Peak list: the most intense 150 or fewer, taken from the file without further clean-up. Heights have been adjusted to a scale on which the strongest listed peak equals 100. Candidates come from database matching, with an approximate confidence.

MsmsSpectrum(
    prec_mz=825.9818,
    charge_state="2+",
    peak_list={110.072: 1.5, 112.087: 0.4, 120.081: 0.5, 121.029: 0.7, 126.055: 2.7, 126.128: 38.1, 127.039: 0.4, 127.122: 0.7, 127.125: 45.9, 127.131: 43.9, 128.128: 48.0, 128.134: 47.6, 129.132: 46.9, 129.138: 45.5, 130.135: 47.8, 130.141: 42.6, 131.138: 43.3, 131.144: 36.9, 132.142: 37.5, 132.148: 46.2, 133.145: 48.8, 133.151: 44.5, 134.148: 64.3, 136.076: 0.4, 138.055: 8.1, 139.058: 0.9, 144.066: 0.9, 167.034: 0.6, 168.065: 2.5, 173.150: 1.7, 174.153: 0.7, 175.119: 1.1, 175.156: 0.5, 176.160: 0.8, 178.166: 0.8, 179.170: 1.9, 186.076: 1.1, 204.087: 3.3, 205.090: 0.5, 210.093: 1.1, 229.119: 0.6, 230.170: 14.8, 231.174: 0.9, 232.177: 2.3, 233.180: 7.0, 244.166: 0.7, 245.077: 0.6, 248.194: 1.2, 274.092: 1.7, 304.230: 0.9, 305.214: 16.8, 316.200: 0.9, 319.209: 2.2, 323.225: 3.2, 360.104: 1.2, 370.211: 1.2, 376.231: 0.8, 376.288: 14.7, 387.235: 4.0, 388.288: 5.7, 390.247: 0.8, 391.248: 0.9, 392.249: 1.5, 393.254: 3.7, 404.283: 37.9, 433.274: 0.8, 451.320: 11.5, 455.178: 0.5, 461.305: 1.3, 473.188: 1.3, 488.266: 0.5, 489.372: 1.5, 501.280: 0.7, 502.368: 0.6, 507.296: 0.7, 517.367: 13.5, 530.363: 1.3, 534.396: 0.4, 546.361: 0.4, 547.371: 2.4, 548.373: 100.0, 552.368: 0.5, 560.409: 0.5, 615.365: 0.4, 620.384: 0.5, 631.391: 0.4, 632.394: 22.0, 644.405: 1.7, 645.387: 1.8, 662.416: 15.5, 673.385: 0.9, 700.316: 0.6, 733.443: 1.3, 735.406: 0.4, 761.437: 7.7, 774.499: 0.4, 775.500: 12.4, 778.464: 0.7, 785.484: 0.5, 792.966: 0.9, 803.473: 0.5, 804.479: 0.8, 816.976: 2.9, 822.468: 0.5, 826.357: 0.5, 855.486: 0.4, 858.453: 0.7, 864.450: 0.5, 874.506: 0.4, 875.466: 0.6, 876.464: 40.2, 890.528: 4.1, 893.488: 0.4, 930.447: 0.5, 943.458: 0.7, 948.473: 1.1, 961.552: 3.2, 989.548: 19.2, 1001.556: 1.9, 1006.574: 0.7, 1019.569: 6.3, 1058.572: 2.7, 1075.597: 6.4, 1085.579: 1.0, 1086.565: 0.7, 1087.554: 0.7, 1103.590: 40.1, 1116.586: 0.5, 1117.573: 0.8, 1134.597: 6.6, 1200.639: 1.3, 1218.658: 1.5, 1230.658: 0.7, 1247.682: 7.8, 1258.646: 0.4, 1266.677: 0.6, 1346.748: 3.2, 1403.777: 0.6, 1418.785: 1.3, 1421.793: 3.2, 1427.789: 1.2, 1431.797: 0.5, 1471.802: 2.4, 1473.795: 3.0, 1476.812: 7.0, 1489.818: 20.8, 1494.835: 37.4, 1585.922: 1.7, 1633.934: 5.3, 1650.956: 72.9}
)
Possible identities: {"[+304.2071]-VIDEDLNPK[+304.2071]": 0.99}
Calculated mass: 1649.9485 Da; Error: +0.3 ppm; Share of listed intensity explained: 86%; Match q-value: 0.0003; Taxon: Python bivittatus; Precursor neutral mass: 1649.949 Da; Order not fixed by the main ion series: none
Annotated peaks: 126.128 = reporter ion, 127.122 = reporter ion, 127.125 = reporter ion, 127.131 = reporter ion, 128.128 = reporter ion, 128.134 = reporter ion, 129.132 = reporter ion, 129.138 = reporter ion, 130.135 = reporter ion, 130.141 = reporter ion, 131.138 = reporter ion, 131.144 = reporter ion, 132.142 = reporter ion, 132.148 = reporter ion, 133.145 = reporter ion, 133.151 = reporter ion, 134.148 = reporter ion, 229.119 = int ID, 245.077 = int DE, 305.214 = whole tag, 360.104 = int DED, 376.288 = a1, 404.283 = b1, 451.320 = y1, 473.188 = int IDED, 489.372 = a2, 501.280 = y6-18^2, 517.367 = b2, 530.363 = y2-18, 548.373 = y2, 632.394 = b3, 644.405 = y3-18, 645.387 = y3-17, 662.416 = y3, 733.443 = a4, 761.437 = b4, 775.500 = y4, 816.976 = prec-18^2, 858.453 = b5-18, 876.464 = b5, 890.528 = y5, 961.552 = a6, 989.548 = b6, 1001.556 = y6-18, 1019.569 = y6, 1075.597 = a7, 1085.579 = b7-18, 1086.565 = b7-17, 1103.590 = b7, 1116.586 = y7-18, 1117.573 = y7-17, 1134.597 = y7, 1200.639 = b8, 1230.658 = y8-17, 1247.682 = y8, 1650.956 = prec

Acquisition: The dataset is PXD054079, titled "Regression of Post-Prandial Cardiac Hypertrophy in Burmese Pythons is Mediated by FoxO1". Biological source: Python bivittatus. Sample conditions: material: heart ventricle tissue; mixed: pooled feeding timepoints (TMT multiplex). Proteins were cut into peptides with trypsin. Acquisition instrument: Q Exactive HF-X. Charge deconvolution was applied to those fragments whose charge was readable.